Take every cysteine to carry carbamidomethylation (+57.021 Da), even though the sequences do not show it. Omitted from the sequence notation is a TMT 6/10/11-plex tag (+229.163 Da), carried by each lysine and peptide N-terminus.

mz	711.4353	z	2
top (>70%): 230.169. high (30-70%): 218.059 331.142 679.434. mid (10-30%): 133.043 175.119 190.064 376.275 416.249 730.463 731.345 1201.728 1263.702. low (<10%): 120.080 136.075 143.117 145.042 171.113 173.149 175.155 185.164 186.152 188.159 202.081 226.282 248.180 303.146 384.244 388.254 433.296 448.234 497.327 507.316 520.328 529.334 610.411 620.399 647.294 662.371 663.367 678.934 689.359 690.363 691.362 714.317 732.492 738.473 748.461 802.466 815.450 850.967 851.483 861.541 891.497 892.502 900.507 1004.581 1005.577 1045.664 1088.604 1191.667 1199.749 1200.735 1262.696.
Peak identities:
376.275 → y1+ +K
507.316 → y2+ +M
620.399 → y3+ +I
748.461 → y4+ +Q
861.541 → y5+ +L
1045.664 → y7+ +AI
802.466 → b5+
384.244 → b2-CH4SO+
497.327 → b3-CH4SO+
610.411 → b4-CH4SO+
738.473 → b5-CH4SO+
679.434 → p-CH4SO++
230.169 → tag ion
Top hit: M(+15.99)AILQIMK
Estimated probability: 0.90
Modified residues: oxidation on M1; Molecular formula: C58[13C]8H118N12[15N]2O15S2; Calculated monoisotopic mass: 1420.8552 Da; Error: +0.6 ppm; Bonds covered: 6 of 7; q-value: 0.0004; Taxon: Homo sapiens; Neutral mass: 1420.856 Da; Order taken from the database: A2-I3

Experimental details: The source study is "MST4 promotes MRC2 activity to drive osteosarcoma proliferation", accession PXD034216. Sample from Homo sapiens. The digest was prepared with trypsin. MS instrument: Orbitrap Fusion | fragmentation: HCD.